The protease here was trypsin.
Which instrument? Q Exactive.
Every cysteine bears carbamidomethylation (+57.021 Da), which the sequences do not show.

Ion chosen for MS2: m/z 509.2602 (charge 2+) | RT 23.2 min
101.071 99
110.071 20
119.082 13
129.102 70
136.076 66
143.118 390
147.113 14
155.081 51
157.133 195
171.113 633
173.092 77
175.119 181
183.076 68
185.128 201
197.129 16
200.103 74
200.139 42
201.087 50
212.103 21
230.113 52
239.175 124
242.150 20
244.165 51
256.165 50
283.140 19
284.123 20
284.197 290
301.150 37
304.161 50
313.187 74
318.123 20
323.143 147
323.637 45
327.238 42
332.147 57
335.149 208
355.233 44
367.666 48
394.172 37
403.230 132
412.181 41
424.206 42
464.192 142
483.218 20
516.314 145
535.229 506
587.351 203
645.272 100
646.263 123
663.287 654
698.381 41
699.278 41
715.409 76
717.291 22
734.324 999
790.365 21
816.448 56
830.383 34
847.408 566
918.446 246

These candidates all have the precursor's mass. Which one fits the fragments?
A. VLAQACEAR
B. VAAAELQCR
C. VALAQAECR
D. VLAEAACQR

Choose C, VALAQAECR.

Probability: 99%
Peak assignments:
  734.324 y6
  663.287 y5
  171.113 b2
  847.408 y7
  535.229 y4
  143.118 a2
  284.197 b3
  918.446 y8
  335.149 y2
  185.128 internal-AL
  157.133 internal-AL-CO
  175.119 y1
  323.143 y5-H2O^2
  464.192 y3
  646.263 y5-NH3
  645.272 y5-H2O
  101.071 immonium Q
  200.103 internal-AQ
  313.187 internal-LAQ
  332.147 y5^2
  256.165 internal-ALA
  367.666 y6^2
  323.637 y5-NH3^2
  355.233 b4
  424.206 y7^2
  327.238 a4
  830.383 y7-NH3
  717.291 y6-NH3
  318.123 y2-NH3
Probably mixed in: EATQAIVER (2+, m/z 508.77): b2 201.087, y2 304.161, y3 403.230, y4 516.314, y5 587.351, y6 715.409